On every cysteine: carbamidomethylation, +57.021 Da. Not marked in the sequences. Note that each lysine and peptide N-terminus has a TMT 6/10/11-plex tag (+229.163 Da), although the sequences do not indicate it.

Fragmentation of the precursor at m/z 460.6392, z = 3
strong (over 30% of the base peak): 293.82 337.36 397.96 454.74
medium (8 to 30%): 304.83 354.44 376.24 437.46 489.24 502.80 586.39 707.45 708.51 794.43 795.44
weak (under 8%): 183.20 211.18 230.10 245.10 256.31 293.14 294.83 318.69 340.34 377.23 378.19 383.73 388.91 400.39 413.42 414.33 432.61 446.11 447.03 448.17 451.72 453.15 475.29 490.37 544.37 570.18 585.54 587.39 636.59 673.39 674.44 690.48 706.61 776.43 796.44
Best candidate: ALPPVSPLK (prob. 99%)
Elemental formula: C60[13C]8H116N12[15N]2O15
Error: +0.3 ppm
Bond coverage: 6 of 8
Protein match: Eukaryotic translation initiation factor 4 gamma 1 (EIF4G1, Q04637)
Position in protein: 1226-1234
Taxon: Homo sapiens
Peptide ends: one end was not made by the enzyme
Stretches of unproven order: A1-L2
Peak annotations: 293.82 y3++ | 337.36 y4++ | 454.74 parent-H2O+++ | 397.96 b6++ | 707.45 b5+ | 794.43 b6+ | 376.24 y1+ | 586.39 y3+ | 354.44 b5++ | 304.83 b4++ | 502.80 b8++ | 795.44 b6+ isotope | 489.24 y2+ | 437.46 b7-H2O++ | 708.51 b5+ isotope | 587.39 y3+ isotope | 388.91 b6-H2O++ | 673.39 y4+ | 377.23 y1+ isotope | 414.33 b2+ | 490.37 y2+ isotope | 674.44 y4+ isotope

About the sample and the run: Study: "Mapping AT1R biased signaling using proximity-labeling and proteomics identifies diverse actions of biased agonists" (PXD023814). This one is from Homo sapiens. Sample details: material: cells (streptavidin-enriched proximity-labeled proteins); genotype: doxycycline-inducible AT1R-APEX overexpression; extract: biotin-streptavidin enrichment; method: TMT multiplexed labeling, Orbitrap. Proteolysis: trypsin. Fragment ions were generated by CID. Fragment tolerance: 0.5 m/z.